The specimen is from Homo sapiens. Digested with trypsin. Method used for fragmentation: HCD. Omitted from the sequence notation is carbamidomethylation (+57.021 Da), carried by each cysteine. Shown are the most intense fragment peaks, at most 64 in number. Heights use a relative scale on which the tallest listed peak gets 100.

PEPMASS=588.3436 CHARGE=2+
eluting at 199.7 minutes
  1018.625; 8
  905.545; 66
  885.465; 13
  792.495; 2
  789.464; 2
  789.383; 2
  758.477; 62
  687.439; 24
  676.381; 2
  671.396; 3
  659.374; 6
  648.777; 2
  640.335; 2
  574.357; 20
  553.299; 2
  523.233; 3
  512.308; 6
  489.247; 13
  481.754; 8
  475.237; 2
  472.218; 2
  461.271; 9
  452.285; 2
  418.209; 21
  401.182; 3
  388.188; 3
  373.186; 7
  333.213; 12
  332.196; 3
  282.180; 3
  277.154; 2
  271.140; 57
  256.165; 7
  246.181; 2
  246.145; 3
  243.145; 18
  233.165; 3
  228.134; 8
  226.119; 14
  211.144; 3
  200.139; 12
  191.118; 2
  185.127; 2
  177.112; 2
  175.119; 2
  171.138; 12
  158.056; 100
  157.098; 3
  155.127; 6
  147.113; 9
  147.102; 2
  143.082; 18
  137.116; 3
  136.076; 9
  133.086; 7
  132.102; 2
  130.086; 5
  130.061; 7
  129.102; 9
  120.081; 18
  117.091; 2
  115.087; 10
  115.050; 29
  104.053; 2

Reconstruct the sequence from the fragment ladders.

The precursor at m/z 588.3436 with charge 2+ has a neutral mass of 1174.673 Da.

Reading the y ions from the C-terminus, with water plus a proton (19.018) as the start:
y1 147.113: +128.095 = K
y2 246.181: +99.068 = V
y3 333.213: +87.032 = S
y4 461.271: +128.058 = Q
y5 574.357: +113.086 = L/I
y6 687.439: +113.082 = L/I
y7 758.477: +71.038 = A
y8 905.545: +147.068 = F
y9 1018.625: +113.080 = L/I
Taking the last y ion from MH+ leaves 157.05 = N with the terminal +43.01

From a start of one proton (1.007), the b ions read from the N-terminal end:
b1 158.056: +157.049 = N with the terminal +43.01
b2 271.140: +113.084 = L/I
b3 418.209: +147.069 = F
b4 489.247: +71.038 = A

Matched to (carb)-NIFAILQSVK, 1174.671 Da calc. Note that the steps do not separate L from I.

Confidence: 0.99
Assignments: 147.113: y1 +K, 246.181: y2 +V, 333.213: y3 +S, 461.271: y4 +Q, 574.357: y5 +L, 687.439: y6 +I, 758.477: y7 +A, 905.545: y8 +F, 1018.625: y9 +I, 158.056: b1 +(carb)-N, 271.140: b2 +I, 418.209: b3 +F, 489.247: b4 +A, 129.102: y1-H2O, 130.086: y1-NH3, 401.182: b3-NH3, 472.218: b4-NH3, 130.061: a1, 243.145: a2, 185.127: internal AI, 332.196: internal IFA, 120.081: F immonium